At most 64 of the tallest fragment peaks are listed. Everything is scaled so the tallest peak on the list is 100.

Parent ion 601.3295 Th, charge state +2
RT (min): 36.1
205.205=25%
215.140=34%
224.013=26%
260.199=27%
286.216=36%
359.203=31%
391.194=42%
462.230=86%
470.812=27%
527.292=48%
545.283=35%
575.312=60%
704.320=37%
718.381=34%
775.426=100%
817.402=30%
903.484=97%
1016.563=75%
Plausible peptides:
* GQLQK[Lactyl]LASER (likely)
Observed mass: 1200.644 Da
Identified fragments:
391.194,y_3
462.230,y_4
575.312,y_5
775.426,y_6
903.484,y_7
1016.563,y_8

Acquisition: Sample: Homo sapiens. The study asks whether the sirtuins SIRT1 and SIRT3 remove lysine lactylation (Kla) and which proteins they target. Proteins from wild-type, SIRT1 knockout and SIRT3 knockout HepG2 cells were digested, and lactylated or acetylated peptides were enriched with pan-specific antibodies and quantified. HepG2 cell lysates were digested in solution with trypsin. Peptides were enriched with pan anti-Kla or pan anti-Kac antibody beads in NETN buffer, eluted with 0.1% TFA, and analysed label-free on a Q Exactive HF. Sample conditions: strain: HepG2; material: cells; health: hepatoblastoma; genotype: SIRT1 knockout; extract: lysine lactylation peptide enrichment (pan anti-Kla). The proteins underwent trypsin digestion. The mass spectrometer used was Q Exactive HF, with HCD as the fragmentation method.